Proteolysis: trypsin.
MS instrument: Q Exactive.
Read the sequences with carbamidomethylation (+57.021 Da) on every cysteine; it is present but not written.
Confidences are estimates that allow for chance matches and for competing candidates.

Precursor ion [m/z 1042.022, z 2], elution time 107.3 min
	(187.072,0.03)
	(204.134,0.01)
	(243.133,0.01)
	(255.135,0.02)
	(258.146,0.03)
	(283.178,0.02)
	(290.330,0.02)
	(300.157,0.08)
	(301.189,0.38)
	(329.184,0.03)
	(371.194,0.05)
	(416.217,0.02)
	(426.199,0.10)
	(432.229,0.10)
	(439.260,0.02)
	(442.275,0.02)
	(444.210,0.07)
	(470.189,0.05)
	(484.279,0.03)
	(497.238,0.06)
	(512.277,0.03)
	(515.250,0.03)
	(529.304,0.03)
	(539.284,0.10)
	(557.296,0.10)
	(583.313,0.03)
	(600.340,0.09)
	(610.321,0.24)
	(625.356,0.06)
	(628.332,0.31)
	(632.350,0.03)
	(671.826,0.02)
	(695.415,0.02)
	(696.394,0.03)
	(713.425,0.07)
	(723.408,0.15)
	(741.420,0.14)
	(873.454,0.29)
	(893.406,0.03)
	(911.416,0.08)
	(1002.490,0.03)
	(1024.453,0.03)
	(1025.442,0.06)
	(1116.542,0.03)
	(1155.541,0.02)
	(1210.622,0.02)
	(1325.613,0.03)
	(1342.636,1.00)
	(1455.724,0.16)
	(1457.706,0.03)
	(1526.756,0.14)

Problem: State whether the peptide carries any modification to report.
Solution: Nope.

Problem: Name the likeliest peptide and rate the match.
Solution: SGLGELALPENEPGSSIMPGK (0.99)

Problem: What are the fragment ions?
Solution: y13 (1342.636); y3 (301.189); b7 (628.332); y9 (873.454); b7-H2O (610.321); y14 (1455.724); b8-H2O (723.408); b8 (741.420); y15 (1526.756); y4 (432.229); b6-H2O (539.284); b6 (557.296); b5-H2O (426.199); a7 (600.340); int LGE (300.157); a8 (713.425); b5 (444.210); int GELA (371.194); int PENE (470.189); int GE (187.072); y11 (1116.542); b3 (258.146); y10 (1002.490); y13-NH3 (1325.613); y6 (632.350); a6 (529.304); a5 (416.217); y13++ (671.826); y3-H2O (283.178); y2 (204.134)

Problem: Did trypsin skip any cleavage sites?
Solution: No missed cleavages.

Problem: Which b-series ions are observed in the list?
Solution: b3, b5, b6, b7 and b8.

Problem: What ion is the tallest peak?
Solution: mz=1342.636; ion=y13; description=the last 13 residues (PENEPGSSIMPGK), charge 1+

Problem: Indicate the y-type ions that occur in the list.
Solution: y2, y3, y4, y6, y9, y10, y11, y13, y14 and y15.